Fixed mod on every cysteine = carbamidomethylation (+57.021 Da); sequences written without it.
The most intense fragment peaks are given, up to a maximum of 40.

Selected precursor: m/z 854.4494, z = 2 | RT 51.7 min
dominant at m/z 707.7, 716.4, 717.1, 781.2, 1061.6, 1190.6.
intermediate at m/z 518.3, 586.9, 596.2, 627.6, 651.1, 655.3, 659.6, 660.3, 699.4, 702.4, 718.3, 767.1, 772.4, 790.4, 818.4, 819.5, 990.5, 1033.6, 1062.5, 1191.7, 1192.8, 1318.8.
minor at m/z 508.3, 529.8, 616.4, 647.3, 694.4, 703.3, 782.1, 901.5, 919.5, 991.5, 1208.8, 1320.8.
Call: KREQLYTAAEKIEE (low) or KREQIYTAAEKIEE (low)
Annotation for the leading candidate: 518.3: y_4, 647.3: y_5, 655.3: b_5, 818.4: b_6, 919.5: b_7, 990.5: b_8, 1061.6: b_9, 1190.6: b_10, 1318.8: b_11, 716.4: b_12++, 781.2: b_13++, 901.5: b_7-H2O, 1033.6: a_9, 790.4: a_6 or y_13++, 819.5: b_6 M+1, 991.5: b_8 M+1, 1062.5: b_9 M+1, 1191.7: b_10 M+1

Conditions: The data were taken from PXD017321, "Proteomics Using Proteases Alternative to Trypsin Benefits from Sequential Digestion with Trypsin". This sample is of Schizosaccharomyces pombe OY26 origin. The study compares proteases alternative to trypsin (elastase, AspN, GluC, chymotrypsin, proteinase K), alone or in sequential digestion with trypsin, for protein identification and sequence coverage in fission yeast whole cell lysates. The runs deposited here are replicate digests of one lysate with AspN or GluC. Conditions of this sample: strain: oy26; material: whole cell lysate; extract: in-gel digest with GluC. Digestion protease: Glu-C. Spectra were recorded on LTQ Orbitrap Elite using CID fragmentation. Fragments were measured at unit resolution, so match them within 0.5 m/z.